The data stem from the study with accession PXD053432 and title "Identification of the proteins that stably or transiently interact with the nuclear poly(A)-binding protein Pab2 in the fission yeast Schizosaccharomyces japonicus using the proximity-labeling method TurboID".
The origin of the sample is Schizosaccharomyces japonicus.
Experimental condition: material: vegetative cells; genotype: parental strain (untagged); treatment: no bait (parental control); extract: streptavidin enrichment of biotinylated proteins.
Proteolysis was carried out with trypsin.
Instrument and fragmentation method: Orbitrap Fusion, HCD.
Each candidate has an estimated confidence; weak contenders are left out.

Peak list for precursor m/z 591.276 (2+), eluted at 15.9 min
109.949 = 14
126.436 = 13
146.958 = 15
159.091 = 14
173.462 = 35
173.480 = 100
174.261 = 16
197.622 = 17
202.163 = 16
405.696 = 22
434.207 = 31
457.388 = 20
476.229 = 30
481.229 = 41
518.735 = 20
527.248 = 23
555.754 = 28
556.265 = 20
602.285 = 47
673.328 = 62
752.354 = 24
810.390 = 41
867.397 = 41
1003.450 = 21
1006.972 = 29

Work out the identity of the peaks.
602.29,y5
673.33,y6
810.39,y7
405.70,y7^2
867.40,y8
434.21,y8^2
527.25,y9^2
555.75,y10^2
518.74,y9-NH3^2
159.09,Imm-W

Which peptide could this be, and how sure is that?
AGWGHASENPR (99%)